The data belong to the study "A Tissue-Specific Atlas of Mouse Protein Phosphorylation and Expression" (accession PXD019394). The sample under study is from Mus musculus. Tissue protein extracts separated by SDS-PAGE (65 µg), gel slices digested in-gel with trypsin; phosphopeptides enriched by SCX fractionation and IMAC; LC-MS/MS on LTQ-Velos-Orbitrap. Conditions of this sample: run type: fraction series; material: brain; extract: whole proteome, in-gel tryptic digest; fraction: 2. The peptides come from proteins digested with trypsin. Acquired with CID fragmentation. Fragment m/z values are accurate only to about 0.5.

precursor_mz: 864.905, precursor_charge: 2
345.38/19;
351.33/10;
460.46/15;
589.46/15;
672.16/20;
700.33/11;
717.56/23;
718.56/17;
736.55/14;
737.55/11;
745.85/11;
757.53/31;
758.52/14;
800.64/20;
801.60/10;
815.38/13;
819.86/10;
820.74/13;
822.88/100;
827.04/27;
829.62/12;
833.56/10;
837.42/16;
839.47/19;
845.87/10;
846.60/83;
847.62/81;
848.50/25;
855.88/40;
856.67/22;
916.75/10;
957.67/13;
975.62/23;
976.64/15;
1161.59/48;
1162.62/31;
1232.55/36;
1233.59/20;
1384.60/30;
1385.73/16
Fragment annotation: y3 (345.38), y4 (460.46), y5 (589.46), y6 (717.56), y7 (846.60), y8 (975.62), y10 (1161.59), y11 (1232.55), b12 (1384.60), y7-NH3 (829.62), y8-H2O (957.67), y14-H2O 2+ (800.64), b3-H2O (351.33), b7-H2O or y13-H2O 2+ (736.55), p-H2O 2+ (855.88), y8 iso1 (976.64), y10 iso1 (1162.62), y11 iso1 (1233.59), b12 iso1 (1385.73)
Rank 1: (pyro)-QKEQAGEEEKEDAVR [99%]
Theoretical neutral mass: 1727.7962 Da | Explained intensity: 50% | Protein: Sodium channel protein type 2 subunit alpha (Scn2a, B1AWN6) | Taxon: Mus musculus | Stretches of unproven order: Q1-Q4, G6-E7, A13-R15